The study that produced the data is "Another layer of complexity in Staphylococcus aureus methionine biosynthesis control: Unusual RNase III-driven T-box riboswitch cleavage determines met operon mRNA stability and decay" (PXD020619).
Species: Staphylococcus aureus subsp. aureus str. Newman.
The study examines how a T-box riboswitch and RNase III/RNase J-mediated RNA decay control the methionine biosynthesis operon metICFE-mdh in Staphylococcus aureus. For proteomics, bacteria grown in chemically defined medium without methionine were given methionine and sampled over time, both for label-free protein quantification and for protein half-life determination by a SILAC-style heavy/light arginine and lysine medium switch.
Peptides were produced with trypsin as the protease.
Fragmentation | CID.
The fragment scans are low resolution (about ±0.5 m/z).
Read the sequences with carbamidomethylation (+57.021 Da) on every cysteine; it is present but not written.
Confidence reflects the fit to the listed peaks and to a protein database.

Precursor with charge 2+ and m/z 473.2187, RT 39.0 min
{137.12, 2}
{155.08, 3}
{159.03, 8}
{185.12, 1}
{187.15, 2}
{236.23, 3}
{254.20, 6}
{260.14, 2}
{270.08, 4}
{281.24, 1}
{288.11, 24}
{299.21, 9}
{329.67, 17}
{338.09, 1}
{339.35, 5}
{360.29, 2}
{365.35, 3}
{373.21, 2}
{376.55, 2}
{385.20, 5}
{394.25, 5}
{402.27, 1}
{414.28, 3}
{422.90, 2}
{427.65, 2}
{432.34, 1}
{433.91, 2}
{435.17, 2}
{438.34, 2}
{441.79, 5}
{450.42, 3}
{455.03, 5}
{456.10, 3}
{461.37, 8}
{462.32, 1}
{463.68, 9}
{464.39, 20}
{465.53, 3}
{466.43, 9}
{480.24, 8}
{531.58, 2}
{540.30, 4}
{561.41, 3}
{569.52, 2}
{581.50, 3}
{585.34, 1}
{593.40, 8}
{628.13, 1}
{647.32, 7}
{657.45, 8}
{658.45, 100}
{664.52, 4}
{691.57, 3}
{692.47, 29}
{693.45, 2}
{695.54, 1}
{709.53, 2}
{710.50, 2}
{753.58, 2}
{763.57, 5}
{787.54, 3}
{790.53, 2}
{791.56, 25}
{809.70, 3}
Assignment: TGEPFDNR[Label:13C(6)15N(4)] - almost certain
Modifications: a heavy SILAC label on R8 | Error: +0.1 ppm | Organism: Staphylococcus aureus | Measured neutral mass: 944.423 Da | Stretches of unproven order: T1-G2
Fragment annotation:
{137.12, 2} <unassigned>
{155.08, 3} <unassigned>
{159.03, 8} <b2>
{185.12, 1} <y1>
{187.15, 2} <unassigned>
{236.23, 3} <unassigned>
{254.20, 6} <unassigned>
{260.14, 2} <a3>
{270.08, 4} <b3-H2O>
{281.24, 1} <unassigned>
{288.11, 24} <b3>
{299.21, 9} <y2>
{329.67, 17} <y5 2+>
{338.09, 1} <unassigned>
{339.35, 5} <unassigned>
{360.29, 2} <unassigned>
{365.35, 3} <unassigned>
{373.21, 2} <unassigned>
{376.55, 2} <unassigned>
{385.20, 5} <b4>
{394.25, 5} <y6 2+>
{402.27, 1} <unassigned>
{414.28, 3} <y3>
{422.90, 2} <unassigned>
{427.65, 2} <unassigned>
{432.34, 1} <unassigned>
{433.91, 2} <unassigned>
{435.17, 2} <unassigned>
{438.34, 2} <unassigned>
{441.79, 5} <unassigned>
{450.42, 3} <unassigned>
{455.03, 5} <unassigned>
{456.10, 3} <unassigned>
{461.37, 8} <unassigned>
{462.32, 1} <unassigned>
{463.68, 9} <unassigned>
{464.39, 20} <precursor-H2O 2+>
{465.53, 3} <unassigned>
{466.43, 9} <unassigned>
{480.24, 8} <unassigned>
{531.58, 2} <unassigned>
{540.30, 4} <unassigned>
{561.41, 3} <y4>
{569.52, 2} <unassigned>
{581.50, 3} <unassigned>
{585.34, 1} <unassigned>
{593.40, 8} <unassigned>
{628.13, 1} <unassigned>
{647.32, 7} <b6>
{657.45, 8} <unassigned>
{658.45, 100} <y5>
{664.52, 4} <unassigned>
{691.57, 3} <unassigned>
{692.47, 29} <unassigned>
{693.45, 2} <unassigned>
{695.54, 1} <unassigned>
{709.53, 2} <unassigned>
{710.50, 2} <unassigned>
{753.58, 2} <unassigned>
{763.57, 5} <unassigned>
{787.54, 3} <unassigned>
{790.53, 2} <unassigned>
{791.56, 25} <unassigned>
{809.70, 3} <unassigned>